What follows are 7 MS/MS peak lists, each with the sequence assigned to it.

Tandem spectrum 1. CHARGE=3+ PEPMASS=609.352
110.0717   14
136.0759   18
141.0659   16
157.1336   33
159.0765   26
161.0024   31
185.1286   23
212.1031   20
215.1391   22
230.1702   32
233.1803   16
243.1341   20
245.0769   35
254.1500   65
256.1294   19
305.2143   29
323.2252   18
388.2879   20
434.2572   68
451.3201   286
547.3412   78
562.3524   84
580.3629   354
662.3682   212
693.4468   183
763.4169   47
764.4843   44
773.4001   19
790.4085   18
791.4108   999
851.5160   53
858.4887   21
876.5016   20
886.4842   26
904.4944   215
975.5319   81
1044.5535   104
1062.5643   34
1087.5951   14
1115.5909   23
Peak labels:
451.3201  y1 +K[TMTpro]
580.3629  y2 +E
693.4468  y3 +L
764.4843  y4 +A
851.5160  y5 +S
434.2572  b1 +[TMTpro]-E
547.3412  b2 +L
662.3682  b3 +D
791.4108  b4 +E
904.4944  b5 +L
975.5319  b6 +A
1062.5643  b7 +S
562.3524  y2-18
773.4001  b4-18
886.4842  b5-18
1044.5535  b7-18
1115.5909  b8-18
763.4169  a4
876.5016  a5
141.0659  int. AS-18
157.1336  int. LA-28
159.0765  int. AS
185.1286  int. LA
215.1391  int. EL-28
243.1341  int. EL
245.0769  int. DE
305.2143  whole tag
Possible sequences:
- [TMTpro]-ELDELASALEK[TMTpro]: 0.99
Modified residues: a TMTpro tag on the N-terminus and a TMTpro tag on K11 | Bond coverage: 10 of 10 | Residues the ladder does not order: none

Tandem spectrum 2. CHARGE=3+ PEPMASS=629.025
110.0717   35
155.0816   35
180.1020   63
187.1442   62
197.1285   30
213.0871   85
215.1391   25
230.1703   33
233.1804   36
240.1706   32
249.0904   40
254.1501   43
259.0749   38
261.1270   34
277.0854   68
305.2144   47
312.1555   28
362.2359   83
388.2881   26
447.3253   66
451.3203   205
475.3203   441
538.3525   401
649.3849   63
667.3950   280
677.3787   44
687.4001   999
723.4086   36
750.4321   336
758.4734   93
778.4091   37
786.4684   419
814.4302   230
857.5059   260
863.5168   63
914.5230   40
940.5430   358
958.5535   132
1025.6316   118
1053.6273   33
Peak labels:
451.3203  y1 +K[TMTpro]
538.3525  y2 +S
667.3950  y3 +E
814.4302  y4 +M[Oxidation]
362.2359  b1 +[TMTpro]-G
475.3203  b2 +L
687.4001  b4 +PD
786.4684  b5 +V
857.5059  b6 +A
958.5535  b7 +T
649.3849  y3-18
750.4321  y4-64
863.5168  y5-64
940.5430  b7-18
1053.6273  b8-18
447.3253  a2
758.4734  a5
187.1442  int. TI-28
197.1285  int. TI-18
213.0871  int. PD
215.1391  int. TI
249.0904  int. M[Oxidation]E-28
259.0749  int. M[Oxidation]E-18
261.1270  int. IM[Oxidation]
277.0854  int. M[Oxidation]E
312.1555  int. PDV
305.2144  whole tag
Possible sequences:
- [TMTpro]-GLPDVATIM[Oxidation]ESK[TMTpro]: 0.99
Modified residues: a TMTpro tag on the N-terminus, oxidation on M9 and a TMTpro tag on K12 | Bond coverage: 10 of 11 | Residues the ladder does not order: P3-D4

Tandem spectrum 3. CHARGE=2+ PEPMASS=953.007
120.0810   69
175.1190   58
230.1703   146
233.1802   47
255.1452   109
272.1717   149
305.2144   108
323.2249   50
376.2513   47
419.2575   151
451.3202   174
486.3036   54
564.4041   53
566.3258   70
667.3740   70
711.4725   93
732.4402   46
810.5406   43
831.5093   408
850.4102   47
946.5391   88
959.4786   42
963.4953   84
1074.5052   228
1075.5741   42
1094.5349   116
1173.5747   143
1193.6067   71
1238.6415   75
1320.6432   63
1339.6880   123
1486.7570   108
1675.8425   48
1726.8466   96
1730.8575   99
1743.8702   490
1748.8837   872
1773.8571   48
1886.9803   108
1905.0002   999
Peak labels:
175.1190  y1 +R
272.1717  y2 +P
486.3036  y4 +TI
732.4402  y6 +FV
831.5093  y7 +V
946.5391  y8 +D
1075.5741  y9 +E
1238.6415  y10 +Y
1339.6880  y11 +T
1486.7570  y12 +F
419.2575  b1 +[TMTpro]-N
566.3258  b2 +F
667.3740  b3 +T
959.4786  b5 +YE
1074.5052  b6 +D
1173.5747  b7 +V
1320.6432  b8 +F
255.1452  y2-17
1905.0002  precursor
120.0810  imm. F
305.2144  whole tag
Possible sequences:
- [TMTpro]-NFTYEDVFVTIPR: 0.99
Modified residues: a TMTpro tag on the N-terminus | Bond coverage: 11 of 12 | Residues the ladder does not order: T10-I11

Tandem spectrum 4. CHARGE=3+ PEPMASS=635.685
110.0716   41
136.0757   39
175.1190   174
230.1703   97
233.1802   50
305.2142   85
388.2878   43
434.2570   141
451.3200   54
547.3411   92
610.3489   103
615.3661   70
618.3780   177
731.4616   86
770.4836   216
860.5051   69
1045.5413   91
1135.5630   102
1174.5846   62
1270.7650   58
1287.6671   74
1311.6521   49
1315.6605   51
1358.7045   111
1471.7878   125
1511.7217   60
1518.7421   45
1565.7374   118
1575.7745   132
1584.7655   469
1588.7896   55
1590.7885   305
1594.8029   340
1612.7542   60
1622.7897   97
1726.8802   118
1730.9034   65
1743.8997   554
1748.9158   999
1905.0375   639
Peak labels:
175.1190  y1 +R
770.4836  y3 +YK[TMTpro]
1045.5413  y5 +C[Carbamidomethyl]D
1174.5846  y6 +E
1287.6671  y7 +L
1358.7045  y8 +A
1471.7878  y9 +L
434.2570  b1 +[TMTpro]-E
547.3411  b2 +L
618.3780  b3 +A
731.4616  b4 +L
860.5051  b5 +E
1135.5630  b7 +C[Carbamidomethyl]D
1905.0375  precursor
136.0757  imm. Y
305.2142  whole tag
Possible sequences:
- [TMTpro]-ELALEC[Carbamidomethyl]DYK[TMTpro]R: 0.99
Modified residues: a TMTpro tag on the N-terminus, carbamidomethylation on C6 and a TMTpro tag on K9 | Bond coverage: 7 of 9 | Residues the ladder does not order: C6-D7, Y8-K9

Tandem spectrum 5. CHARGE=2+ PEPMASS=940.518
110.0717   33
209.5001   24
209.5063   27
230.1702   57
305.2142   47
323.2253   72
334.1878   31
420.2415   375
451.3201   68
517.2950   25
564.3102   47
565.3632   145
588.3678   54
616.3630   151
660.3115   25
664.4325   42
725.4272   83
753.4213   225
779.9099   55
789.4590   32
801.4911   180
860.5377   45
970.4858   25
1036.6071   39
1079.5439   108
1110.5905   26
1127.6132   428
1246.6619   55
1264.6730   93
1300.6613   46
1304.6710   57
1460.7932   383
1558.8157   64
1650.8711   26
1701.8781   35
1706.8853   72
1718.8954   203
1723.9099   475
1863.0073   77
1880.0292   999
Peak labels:
451.3201  y1 +K[TMTpro]
565.3632  y2 +N
664.4325  y3 +V
801.4911  y4 +H
1127.6132  y7 +PND
564.3102  y7^2+
1264.6730  y8 +H
1460.7932  y10 +PV
420.2415  b1 +[TMTpro]-D
517.2950  b2 +P
616.3630  b3 +V
753.4213  b4 +H
1079.5439  b7 +PND
1110.5905  y7-17
1246.6619  y8-18
588.3678  a3
725.4272  a4
1880.0292  precursor
334.1878  int. PVH
660.3115  int. PVHPND
110.0717  imm. H
305.2142  whole tag
Possible sequences:
- [TMTpro]-DPVHPNDHVNK[TMTpro]: 0.99
Modified residues: a TMTpro tag on the N-terminus and a TMTpro tag on K11 | Bond coverage: 8 of 10 | Residues the ladder does not order: P5-D7

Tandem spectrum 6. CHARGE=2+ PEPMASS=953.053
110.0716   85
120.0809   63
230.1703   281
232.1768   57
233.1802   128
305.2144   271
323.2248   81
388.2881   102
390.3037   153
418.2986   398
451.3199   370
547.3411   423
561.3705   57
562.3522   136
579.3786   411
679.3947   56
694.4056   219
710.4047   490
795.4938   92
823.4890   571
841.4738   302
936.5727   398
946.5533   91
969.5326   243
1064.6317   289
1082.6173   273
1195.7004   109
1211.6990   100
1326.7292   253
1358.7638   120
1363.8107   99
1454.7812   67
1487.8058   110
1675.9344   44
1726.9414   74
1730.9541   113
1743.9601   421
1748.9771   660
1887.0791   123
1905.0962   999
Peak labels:
451.3199  y1 +K[TMTpro]
579.3786  y2 +Q
694.4056  y3 +D
841.4738  y4 +F
969.5326  y5 +Q
1082.6173  y6 +L
1195.7004  y7 +L
1358.7638  y8 +Y
1487.8058  y9 +E
418.2986  b1 +[TMTpro]-L
547.3411  b2 +E
710.4047  b3 +Y
823.4890  b4 +L
936.5727  b5 +L
1064.6317  b6 +Q
1211.6990  b7 +F
1326.7292  b8 +D
1454.7812  b9 +Q
561.3705  y2-18
562.3522  y2-17
390.3037  a1
795.4938  a4
1905.0962  precursor
120.0809  imm. F
305.2144  whole tag
Possible sequences:
- [TMTpro]-LEYLLQFDQK[TMTpro]: 0.99
Modified residues: a TMTpro tag on the N-terminus and a TMTpro tag on K10 | Bond coverage: 9 of 9 | Residues the ladder does not order: none

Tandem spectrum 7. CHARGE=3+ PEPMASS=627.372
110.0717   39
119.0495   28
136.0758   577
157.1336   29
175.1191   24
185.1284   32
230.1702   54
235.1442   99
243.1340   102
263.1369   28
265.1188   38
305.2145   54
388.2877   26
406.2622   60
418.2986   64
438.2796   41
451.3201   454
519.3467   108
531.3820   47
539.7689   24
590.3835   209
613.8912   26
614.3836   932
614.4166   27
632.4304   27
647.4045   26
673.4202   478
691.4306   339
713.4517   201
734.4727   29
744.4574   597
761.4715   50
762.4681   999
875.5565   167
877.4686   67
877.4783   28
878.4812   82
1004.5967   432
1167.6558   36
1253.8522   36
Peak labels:
451.3201  y1 +K[TMTpro]
614.3836  y2 +Y
713.4517  y3 +V
406.2622  b1 +[TMTpro]-T
519.3467  b2 +I
590.3835  b3 +A
691.4306  b4 +T
762.4681  b5 +A
875.5565  b6 +L
1004.5967  b7 +E
1167.6558  b8 +Y
673.4202  b4-18
744.4574  b5-18
734.4727  a5
157.1336  int. IA-28
185.1284  int. IA
235.1442  int. YV-28
243.1340  int. LE
263.1369  int. YV
136.0758  imm. Y
305.2145  whole tag
Possible sequences:
- [TMTpro]-TIATALEYVYK[TMTpro]: 0.99
Modified residues: a TMTpro tag on the N-terminus and a TMTpro tag on K11 | Bond coverage: 10 of 10 | Residues the ladder does not order: none

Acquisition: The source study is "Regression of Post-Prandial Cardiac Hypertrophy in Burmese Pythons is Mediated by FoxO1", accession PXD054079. Biological source: Python bivittatus. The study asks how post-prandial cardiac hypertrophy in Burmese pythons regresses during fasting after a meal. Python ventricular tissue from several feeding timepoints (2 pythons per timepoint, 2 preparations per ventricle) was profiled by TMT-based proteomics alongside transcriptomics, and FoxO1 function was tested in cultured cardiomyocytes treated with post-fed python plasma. The proteins underwent trypsin digestion. Data acquired on Q Exactive HF-X. Peaks come from MaxQuant's processed lists, in which most multiply charged fragments are given as 1+.